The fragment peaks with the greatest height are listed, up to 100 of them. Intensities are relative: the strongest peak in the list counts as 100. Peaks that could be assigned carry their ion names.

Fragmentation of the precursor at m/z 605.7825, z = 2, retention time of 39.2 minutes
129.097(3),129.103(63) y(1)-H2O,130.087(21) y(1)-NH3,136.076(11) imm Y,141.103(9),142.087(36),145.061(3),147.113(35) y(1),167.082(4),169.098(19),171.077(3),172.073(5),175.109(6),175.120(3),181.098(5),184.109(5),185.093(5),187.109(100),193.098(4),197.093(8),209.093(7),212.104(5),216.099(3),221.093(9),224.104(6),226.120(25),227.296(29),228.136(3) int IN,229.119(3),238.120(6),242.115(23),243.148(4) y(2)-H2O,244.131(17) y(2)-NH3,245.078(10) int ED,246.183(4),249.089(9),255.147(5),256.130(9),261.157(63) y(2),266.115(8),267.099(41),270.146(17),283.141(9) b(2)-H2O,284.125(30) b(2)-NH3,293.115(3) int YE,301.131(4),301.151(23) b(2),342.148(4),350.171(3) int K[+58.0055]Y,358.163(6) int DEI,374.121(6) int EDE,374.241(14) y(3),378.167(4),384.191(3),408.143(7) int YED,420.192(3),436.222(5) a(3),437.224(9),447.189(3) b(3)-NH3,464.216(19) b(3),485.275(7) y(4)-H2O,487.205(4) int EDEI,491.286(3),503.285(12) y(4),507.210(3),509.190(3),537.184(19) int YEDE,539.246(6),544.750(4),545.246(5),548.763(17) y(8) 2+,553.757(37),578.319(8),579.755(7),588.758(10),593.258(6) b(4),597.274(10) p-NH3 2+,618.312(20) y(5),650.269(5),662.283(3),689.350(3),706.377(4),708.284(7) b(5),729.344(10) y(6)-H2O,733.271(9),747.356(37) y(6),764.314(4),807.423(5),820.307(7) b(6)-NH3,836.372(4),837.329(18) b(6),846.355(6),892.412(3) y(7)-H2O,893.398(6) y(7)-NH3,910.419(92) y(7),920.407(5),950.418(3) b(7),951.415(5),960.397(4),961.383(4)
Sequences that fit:
1) NK[+58.0055]YEDEINK - moderate, 75%

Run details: The sample under study is from Arabidopsis thaliana. The study tests whether the nine ATG8 isoforms of Arabidopsis thaliana have specialised functions, using a nonuple atg8 mutant complemented with single isoforms. Proximity labelling proteomics (TurboID fused to ATG8A or ATG8H, with TurboID alone as control) in seedlings under nitrogen starvation or control medium identifies isoform-specific interactors. Experimental condition: strain: Col-0; material: seedlings, 7-day-old; extract: streptavidin pull-down of biotinylated proteins, on-bead trypsin digest. Cleaved with trypsin. Instrument used: Orbitrap Exploris 480. Fragmentation used: HCD.